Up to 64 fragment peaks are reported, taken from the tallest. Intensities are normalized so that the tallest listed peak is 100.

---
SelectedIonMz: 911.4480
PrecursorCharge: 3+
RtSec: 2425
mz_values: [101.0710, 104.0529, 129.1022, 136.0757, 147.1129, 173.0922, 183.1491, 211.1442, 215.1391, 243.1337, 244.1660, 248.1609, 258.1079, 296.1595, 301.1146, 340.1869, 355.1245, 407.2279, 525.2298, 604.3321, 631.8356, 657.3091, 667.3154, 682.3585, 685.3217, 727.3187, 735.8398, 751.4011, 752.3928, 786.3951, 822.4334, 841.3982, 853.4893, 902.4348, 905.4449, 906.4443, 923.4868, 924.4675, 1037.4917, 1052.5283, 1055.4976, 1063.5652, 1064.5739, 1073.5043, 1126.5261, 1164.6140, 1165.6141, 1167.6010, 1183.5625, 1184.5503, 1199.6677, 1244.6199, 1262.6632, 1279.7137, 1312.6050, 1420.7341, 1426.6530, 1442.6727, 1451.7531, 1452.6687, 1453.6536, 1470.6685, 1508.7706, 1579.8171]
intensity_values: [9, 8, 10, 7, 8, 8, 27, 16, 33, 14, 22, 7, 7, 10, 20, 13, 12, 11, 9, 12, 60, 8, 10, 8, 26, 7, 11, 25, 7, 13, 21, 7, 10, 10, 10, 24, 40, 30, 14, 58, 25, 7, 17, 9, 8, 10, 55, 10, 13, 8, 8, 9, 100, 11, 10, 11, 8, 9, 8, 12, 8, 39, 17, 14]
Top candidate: EAGDVGRPAAMQEGTPIETAFNELTK, probability 0.99
PTMs: none; Chemical formula: C116H186N32O42S; Intensity explained: 74%; Cleavages seen: 16 of 25
Peak assignments:
y1 147.1129
y2 248.1609
y5 604.3321
y6 751.4011
y7 822.4334
y8 923.4868
y9 1052.5283
y10 1165.6141
y11 1262.6632
y11 2+ 631.8356
y12 2+ 682.3585
y13 1420.7341
b3 258.1079
b7 685.3217
b10 924.4675
b11 1055.4976
b12 1183.5625
b13 1312.6050
b15 1470.6685
b15 2+ 735.8398
y1-H2O 129.1022
b4-H2O 355.1245
b7-H2O 667.3154
b10-H2O 906.4443
b11-H2O 1037.4917
b15-H2O 1452.6687
b15-NH3 1453.6536
b15-NH3 2+ 727.3187
a2 173.0922
a15 1442.6727
p-H2O 3+ 905.4449
int PI-CO 183.1491
int PI 211.1442
int LT 215.1391
int IE 243.1337
int PIE 340.1869
immonium Q 101.0710
immonium M 104.0529

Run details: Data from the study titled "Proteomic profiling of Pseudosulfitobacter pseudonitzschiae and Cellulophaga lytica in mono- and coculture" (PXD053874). Species in the dataset: Cellulophaga lytica and Pseudosulfitobacter pseudonitzschiae. The sample: material: cells from agar colonies; medium: RMAR agar (1.2% agar). The digest was prepared with trypsin. MS/MS on Orbitrap Exploris 480, fragmentation by HCD.